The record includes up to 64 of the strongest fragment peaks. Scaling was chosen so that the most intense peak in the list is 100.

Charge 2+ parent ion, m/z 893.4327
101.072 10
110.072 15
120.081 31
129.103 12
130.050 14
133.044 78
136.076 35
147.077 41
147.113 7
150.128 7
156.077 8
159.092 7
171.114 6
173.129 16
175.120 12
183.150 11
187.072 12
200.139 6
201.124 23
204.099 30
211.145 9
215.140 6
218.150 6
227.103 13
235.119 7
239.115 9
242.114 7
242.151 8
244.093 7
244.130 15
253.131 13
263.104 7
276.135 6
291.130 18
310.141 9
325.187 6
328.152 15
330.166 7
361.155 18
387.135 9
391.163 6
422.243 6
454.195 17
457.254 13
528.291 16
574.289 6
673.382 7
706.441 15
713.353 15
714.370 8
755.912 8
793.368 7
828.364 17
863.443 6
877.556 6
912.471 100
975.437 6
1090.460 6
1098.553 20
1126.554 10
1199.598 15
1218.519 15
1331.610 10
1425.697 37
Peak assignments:
| m/z | ion |
|---|---|
| 101.072 | imm Q |
| 130.050 | y1-17 |
| 133.044 | imm C(cam) |
| 147.077 | y1 |
| 159.092 | imm W |
| 173.129 | a2 |
| 201.124 | b2 |
| 227.103 | y2-17 |
| 244.130 | y2 |
| 310.141 | int. PET-18 |
| 328.152 | int. PET |
| 361.155 | b3 |
| 387.135 | int. C[+57.0215]PE |
| 457.254 | y4 |
| 528.291 | y5 |
| 713.353 | y12^2+ |
| 714.370 | y6 |
| 793.368 | y13^2+ |
| 912.471 | y8 |
| 1098.553 | y9 |
| 1199.598 | y10 |
| 1425.697 | y12 |
Best hit: SLC[+57.0215]PETWPTWAGRPQ
Probability correct: 99%
Mods: carbamidomethylation on C3; Elemental formula: C80H116N22O23S; Calculated monoisotopic mass: 1784.8304 Da; Precursor error: +11.4 ppm; Intensity explained: 53%; Bond coverage: 10 of 14; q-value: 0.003

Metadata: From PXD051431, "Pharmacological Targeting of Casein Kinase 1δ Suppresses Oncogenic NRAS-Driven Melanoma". Sample organism: Homo sapiens. Enzyme: trypsin. Instrument: Q Exactive, HCD.